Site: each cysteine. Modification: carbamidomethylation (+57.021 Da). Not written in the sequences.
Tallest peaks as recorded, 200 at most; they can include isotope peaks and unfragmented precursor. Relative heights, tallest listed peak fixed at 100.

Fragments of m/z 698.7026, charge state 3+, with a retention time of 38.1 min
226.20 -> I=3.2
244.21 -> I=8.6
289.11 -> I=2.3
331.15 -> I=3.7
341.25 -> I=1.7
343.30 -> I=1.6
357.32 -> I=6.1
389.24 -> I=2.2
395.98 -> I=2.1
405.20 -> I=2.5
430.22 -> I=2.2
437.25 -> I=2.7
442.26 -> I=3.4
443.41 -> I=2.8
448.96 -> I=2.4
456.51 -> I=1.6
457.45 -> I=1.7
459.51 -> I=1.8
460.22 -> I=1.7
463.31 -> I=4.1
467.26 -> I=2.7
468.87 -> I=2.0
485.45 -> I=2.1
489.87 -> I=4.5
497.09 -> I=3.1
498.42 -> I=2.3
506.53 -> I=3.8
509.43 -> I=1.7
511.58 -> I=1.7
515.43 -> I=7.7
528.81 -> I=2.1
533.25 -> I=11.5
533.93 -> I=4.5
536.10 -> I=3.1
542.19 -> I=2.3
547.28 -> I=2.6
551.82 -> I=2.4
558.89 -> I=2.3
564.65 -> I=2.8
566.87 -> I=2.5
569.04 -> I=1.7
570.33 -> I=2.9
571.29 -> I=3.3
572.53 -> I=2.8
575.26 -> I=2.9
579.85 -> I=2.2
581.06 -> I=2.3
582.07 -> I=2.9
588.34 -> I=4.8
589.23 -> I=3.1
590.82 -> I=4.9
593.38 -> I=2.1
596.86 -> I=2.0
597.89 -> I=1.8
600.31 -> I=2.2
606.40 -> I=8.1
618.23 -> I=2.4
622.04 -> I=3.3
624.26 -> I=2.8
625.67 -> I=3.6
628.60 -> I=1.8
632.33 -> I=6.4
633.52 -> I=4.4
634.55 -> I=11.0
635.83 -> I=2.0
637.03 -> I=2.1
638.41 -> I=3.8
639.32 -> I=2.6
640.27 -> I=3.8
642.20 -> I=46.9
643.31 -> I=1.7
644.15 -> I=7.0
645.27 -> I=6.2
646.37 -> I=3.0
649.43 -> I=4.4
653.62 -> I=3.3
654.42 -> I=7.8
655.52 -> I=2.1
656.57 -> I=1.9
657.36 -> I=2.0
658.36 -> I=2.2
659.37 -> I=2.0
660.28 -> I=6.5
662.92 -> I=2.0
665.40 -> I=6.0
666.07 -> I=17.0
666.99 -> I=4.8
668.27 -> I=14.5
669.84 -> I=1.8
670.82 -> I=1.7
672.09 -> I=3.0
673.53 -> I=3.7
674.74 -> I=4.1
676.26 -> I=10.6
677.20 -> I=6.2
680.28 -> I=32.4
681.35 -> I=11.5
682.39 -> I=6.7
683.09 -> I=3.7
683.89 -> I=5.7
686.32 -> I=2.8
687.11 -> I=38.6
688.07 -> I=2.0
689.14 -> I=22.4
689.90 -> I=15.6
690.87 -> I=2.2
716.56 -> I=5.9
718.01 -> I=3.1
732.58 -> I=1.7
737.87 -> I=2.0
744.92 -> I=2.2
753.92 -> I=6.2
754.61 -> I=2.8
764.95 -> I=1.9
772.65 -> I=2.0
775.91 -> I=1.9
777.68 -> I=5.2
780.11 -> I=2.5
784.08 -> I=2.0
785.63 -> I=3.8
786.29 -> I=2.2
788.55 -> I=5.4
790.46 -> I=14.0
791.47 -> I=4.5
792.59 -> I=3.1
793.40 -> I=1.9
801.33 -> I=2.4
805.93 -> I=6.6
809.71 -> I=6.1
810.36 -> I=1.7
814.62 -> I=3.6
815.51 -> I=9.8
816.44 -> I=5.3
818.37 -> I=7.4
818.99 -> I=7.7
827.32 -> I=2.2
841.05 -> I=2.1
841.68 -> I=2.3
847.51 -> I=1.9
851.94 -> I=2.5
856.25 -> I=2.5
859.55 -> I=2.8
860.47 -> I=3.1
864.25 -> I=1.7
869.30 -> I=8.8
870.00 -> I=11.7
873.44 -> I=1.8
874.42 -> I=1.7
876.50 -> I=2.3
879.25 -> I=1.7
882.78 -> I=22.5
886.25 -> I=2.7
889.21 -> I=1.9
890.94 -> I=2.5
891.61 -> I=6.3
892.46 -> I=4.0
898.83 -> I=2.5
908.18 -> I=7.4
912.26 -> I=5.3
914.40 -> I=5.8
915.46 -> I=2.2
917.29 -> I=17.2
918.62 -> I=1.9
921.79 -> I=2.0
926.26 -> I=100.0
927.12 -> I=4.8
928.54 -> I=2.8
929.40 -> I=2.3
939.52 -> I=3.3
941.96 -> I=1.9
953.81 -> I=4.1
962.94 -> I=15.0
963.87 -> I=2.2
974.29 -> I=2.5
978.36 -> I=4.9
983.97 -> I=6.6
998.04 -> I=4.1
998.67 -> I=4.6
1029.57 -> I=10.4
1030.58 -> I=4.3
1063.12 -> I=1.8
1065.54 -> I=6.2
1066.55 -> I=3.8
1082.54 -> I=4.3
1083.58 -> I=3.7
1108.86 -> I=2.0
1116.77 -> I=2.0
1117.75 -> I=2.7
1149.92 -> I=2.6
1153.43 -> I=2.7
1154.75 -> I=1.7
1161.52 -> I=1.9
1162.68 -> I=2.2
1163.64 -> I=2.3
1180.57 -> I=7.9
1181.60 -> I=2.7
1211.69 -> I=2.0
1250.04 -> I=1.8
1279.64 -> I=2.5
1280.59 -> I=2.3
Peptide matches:
1. VACKEGAVVDSSTSAFKIPK (high)
Molecular formula: C91H152N24O30S; Mass error: +1.6 ppm; Share of listed intensity explained: 34%; Bonds covered: 12 of 19; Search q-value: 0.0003
Peaks accounted for:
mz,ion
244.21,y2
357.32,y3
485.45,y4
790.46,y7
891.61,y8
1065.54,y10
533.25,y10^2
1180.57,y11
1279.64,y12
882.78,y17^2
962.94,y18^2
642.20,y18^3
666.07,y19^3
331.15,b3
588.34,b5
815.51,b8
1029.57,b10
869.30,b17^2
926.26,b18^2
917.29,b18-H2O^2
791.47,y7 iso1
816.44,b8 iso1
892.46,y8 iso1
1030.58,b10 iso1
1066.55,y10 iso1
1181.60,y11 iso1
1280.59,y12 iso1

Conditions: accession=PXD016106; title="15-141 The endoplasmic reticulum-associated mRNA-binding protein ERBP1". The biological source of the sample is Trypanosoma brucei. The study characterises the Trypanosoma brucei ER-associated mRNA-binding protein ERBP1. Proteins co-purifying with TAP-tagged ERBP1 from bloodstream-form cells were identified by LC-MS in three independent experiments, with TAP-GFP cell lines as control. Protein cleavage by trypsin. Spectra were acquired by CID fragmentation; the instrument was LTQ Orbitrap. Low-resolution MS/MS; allow 0.5 m/z on fragment masses.